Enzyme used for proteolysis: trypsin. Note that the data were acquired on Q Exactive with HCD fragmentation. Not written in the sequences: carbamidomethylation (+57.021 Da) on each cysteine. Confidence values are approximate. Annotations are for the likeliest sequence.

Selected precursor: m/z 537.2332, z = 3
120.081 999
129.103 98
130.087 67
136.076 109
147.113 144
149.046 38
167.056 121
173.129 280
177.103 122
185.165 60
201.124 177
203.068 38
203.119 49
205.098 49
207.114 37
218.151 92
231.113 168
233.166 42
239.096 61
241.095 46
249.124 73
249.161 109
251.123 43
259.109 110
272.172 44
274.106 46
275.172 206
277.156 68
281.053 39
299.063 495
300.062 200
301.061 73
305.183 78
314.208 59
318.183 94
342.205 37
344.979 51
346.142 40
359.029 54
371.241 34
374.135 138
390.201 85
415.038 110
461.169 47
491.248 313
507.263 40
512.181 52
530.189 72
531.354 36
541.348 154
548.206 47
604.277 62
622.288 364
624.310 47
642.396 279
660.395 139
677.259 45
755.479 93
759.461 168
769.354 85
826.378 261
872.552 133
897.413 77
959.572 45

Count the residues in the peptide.
The peptide has 15 residues.

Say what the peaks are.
[(120.08, "imm(F)"), (129.10, "y(1)-H2O"), (130.09, "y(1)-NH3"), (147.11, "y(1)"), (177.10, "int. GF-CO"), (201.12, "y(2)-NH3"), (203.07, "int. DS"), (205.10, "int. GF"), (218.15, "y(2)"), (249.12, "a(2)"), (259.11, "b(2)-H2O"), (274.11, "int. TDG"), (275.17, "y(3)"), (374.14, "b(3)-H2O"), (390.20, "y(4)"), (461.17, "b(4)-H2O"), (491.25, "y(5)"), (548.21, "b(5)-H2O"), (604.28, "y(6)-H2O"), (622.29, "y(6)"), (769.35, "y(7)"), (826.38, "y(8)"), (897.41, "y(9)")]

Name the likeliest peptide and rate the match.
1) EFDSSFAGFMTDGAK, 0.99

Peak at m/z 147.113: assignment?
The peak at m/z 147.113 is y(1): the last residue (K), charge 1+.

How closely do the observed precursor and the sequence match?
We calculate m/z 537.2328, so the error is +0.7 ppm.

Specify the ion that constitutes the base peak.
You are looking at imm(F) at m/z 120.081, which corresponds to the immonium ion of phenylalanine.

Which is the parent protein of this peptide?
Cyclase-like protein 1 (CYCLASE1, Q93V74, Arabidopsis thaliana), residues 165 to 179; the same sequence is also encoded elsewhere (other genes: 2).